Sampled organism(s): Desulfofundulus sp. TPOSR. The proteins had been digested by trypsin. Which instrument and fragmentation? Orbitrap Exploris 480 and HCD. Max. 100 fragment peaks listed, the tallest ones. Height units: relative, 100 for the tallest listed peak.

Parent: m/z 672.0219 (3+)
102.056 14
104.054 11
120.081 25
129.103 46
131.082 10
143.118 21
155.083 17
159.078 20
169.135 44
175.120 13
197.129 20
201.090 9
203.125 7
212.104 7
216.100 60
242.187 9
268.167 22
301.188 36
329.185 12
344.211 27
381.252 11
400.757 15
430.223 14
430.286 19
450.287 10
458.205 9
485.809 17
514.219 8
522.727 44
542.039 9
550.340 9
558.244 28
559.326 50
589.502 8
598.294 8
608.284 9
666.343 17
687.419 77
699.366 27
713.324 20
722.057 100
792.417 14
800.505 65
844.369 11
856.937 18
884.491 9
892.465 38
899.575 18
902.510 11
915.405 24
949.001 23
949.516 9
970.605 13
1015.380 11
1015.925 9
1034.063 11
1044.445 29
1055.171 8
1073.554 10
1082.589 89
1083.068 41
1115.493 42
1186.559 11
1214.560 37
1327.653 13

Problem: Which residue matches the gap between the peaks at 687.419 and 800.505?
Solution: Here the gap is 113.086, a match for leucine or isoleucine (L/I) with its residue mass of 113.084.

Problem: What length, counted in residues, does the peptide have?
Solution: 18 residues long.

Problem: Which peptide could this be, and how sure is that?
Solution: NTRPEDMAEAVLKEALAR
Assignment confidence: near certain, 99%

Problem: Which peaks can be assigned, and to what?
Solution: 175.120 [y1] | 430.286 [y4] | 559.326 [y5] | 687.419 [y6] | 344.211 [y6++] | 800.505 [y7] | 400.757 [y7++] | 899.575 [y8] | 450.287 [y8++] | 970.605 [y9] | 485.809 [y9++] | 550.340 [y10++] | 216.100 [b2] | 598.294 [b5] | 713.324 [b6] | 844.369 [b7] | 915.405 [b8] | 458.205 [b8++] | 1044.445 [b9] | 522.727 [b9++] | 1115.493 [b10] | 558.244 [b10++] | 1214.560 [b11] | 1327.653 [b12] | 514.219 [b9-NH3++] | 1186.559 [a11] | 666.343 [parent-NH3+++] | 201.090 [internal AE] | 242.187 [internal LK] | 329.185 [internal KEA] | 102.056 [immonium E] | 104.054 [immonium M]

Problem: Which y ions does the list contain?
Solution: y1, y4, y5, y6, y7, y8, y9 and y10.

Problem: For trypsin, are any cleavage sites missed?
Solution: Cleavage was missed after K13, for a total of 1.

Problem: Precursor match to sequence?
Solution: The mass error is +6.2 ppm, as the calculated m/z is 672.0177.

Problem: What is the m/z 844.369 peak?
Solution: At m/z 844.369: b7, corresponding to the first 7 residues (NTRPEDM), charge 1+.